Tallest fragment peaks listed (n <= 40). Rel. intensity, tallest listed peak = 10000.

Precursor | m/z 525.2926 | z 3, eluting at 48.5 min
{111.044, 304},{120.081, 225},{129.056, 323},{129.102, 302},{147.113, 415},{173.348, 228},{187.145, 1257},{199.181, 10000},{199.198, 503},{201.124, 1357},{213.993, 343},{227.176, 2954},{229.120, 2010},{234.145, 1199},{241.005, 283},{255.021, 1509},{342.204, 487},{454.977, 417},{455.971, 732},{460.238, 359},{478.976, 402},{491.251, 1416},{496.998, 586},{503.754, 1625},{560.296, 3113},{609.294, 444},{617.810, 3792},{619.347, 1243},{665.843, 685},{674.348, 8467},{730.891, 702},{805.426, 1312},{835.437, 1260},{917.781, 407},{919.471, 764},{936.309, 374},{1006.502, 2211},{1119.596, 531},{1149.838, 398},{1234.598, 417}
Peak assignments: 147.113: y1; 234.145: y2; 491.251: y4; 619.347: y5; 805.426: y6; 919.471: y7; 460.238: y7^2; 1006.502: y8; 503.754: y8^2; 1119.596: y9; 560.296: y9^2; 1234.598: y10; 617.810: y10^2; 674.348: y11^2; 730.891: y12^2; 227.176: b2; 129.102: y1-18; 609.294: y10-17^2; 665.843: y11-17^2; 199.181: a2; 201.124: LS internal; 229.120: ID internal; 342.204: IID internal
Matches: {"LIIDLSNWKEQSK": "secure"}
Modifications: none | Error: +3.1 ppm | Bonds covered: 11 of 12 | Stretches of unproven order: E10-Q11

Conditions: Organism: Homo sapiens. The protease here was trypsin. Fragmentation type: HCD.